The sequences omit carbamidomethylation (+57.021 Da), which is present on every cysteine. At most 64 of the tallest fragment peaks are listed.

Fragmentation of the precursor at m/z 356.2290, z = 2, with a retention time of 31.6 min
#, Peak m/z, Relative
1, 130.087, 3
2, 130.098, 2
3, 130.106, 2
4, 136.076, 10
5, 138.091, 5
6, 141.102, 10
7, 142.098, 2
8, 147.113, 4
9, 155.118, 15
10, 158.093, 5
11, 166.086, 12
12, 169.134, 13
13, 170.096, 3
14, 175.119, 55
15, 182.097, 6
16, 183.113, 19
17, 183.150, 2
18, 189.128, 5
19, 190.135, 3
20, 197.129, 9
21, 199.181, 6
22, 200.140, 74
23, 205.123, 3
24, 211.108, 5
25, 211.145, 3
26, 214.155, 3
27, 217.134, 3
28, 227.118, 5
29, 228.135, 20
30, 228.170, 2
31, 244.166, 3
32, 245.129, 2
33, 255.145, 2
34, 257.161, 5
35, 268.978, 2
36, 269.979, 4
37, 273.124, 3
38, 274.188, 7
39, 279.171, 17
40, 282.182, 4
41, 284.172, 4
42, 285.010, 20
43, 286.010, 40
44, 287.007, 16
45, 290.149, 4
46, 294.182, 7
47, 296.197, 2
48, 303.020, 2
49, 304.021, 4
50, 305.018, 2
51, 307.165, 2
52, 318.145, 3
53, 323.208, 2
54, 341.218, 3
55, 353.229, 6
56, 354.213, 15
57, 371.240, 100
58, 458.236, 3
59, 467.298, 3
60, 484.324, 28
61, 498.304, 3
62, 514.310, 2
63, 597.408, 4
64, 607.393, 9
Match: GAVIPVR
Estimated probability: 0.45
Other contenders: GAVLPVR (prob. 0.45)
Mass alone cannot separate the I and L versions.
Peak assignments, taking the likeliest candidate:
158.093  y1-NH3
169.134  internal PV-CO
175.119  y1
183.150  internal IP-CO
197.129  internal PV
200.140  a3
211.145  internal IP
228.135  b3
257.161  y2-NH3
274.188  y2
323.208  b4-H2O
341.218  b4
353.229  y3-H2O
354.213  y3-NH3
371.240  y3
467.298  y4-NH3
484.324  y4

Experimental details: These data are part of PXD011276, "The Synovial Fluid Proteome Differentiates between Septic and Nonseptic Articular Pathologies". Sample organism: Equus caballus. Recorded for this sample: material: synovial fluid; health: healthy; collection: post mortem, abattoir; extract: ProteoMiner low-abundance protein enrichment, on-bead tryptic digest. The peptides come from proteins digested with trypsin. These spectra were measured on Q Exactive.